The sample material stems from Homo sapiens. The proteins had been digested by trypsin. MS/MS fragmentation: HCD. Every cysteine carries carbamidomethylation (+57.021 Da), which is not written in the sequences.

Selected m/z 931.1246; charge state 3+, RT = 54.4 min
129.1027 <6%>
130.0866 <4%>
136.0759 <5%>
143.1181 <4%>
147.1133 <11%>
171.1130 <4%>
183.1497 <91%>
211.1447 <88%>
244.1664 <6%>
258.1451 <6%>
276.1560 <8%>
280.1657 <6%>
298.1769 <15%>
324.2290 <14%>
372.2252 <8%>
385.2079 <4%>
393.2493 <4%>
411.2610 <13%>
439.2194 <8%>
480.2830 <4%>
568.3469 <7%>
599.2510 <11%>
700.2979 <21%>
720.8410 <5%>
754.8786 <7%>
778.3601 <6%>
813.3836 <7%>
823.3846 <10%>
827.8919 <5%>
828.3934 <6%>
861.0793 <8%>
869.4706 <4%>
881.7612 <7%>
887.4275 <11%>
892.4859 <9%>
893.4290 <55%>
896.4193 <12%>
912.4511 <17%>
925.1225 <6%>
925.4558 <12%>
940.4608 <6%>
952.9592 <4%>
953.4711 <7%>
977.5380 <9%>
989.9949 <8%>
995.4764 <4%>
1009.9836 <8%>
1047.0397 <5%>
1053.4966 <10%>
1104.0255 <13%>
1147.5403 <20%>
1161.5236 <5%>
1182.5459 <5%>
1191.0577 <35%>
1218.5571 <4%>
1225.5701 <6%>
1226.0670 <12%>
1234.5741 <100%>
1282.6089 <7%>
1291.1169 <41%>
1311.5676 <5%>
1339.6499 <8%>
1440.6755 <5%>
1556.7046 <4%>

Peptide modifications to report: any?
No.

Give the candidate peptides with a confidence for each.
{"LPISSSTSNLHVDREQDVITCYEK": "99%"}

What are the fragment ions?
  129.1027 y1-H2O
  130.0866 y1-NH3
  136.0759 imm Y
  147.1133 y1
  183.1497 a2
  211.1447 b2
  258.1451 y2-H2O
  276.1560 y2
  280.1657 internal PIS-H2O
  298.1769 internal PIS
  324.2290 b3
  385.2079 internal PISS
  393.2493 b4-H2O
  411.2610 b4
  439.2194 y3
  480.2830 b5-H2O
  599.2510 y4
  700.2979 y5
  720.8410 y11^2+
  778.3601 y12^2+
  813.3836 y6
  823.3846 y21^3+
  827.8919 y13^2+
  828.3934 y13^2+ iso1
  861.0793 y22^3+
  893.4290 y23^3+
  896.4193 y14^2+
  912.4511 y7
  925.1225 prec-H2O^3+
  925.4558 prec-NH3^3+
  940.4608 b17^2+
  952.9592 y15^2+
  989.9949 b18^2+
  1009.9836 y16^2+
  1053.4966 y17^2+
  1104.0255 y18^2+
  1147.5403 y19^2+
  1182.5459 y20-NH3^2+
  1191.0577 y20^2+
  1225.5701 y21-H2O^2+
  1226.0670 y21-NH3^2+
  1234.5741 y21^2+
  1282.6089 y22-NH3^2+
  1291.1169 y22^2+
  1339.6499 y23^2+
  1440.6755 y11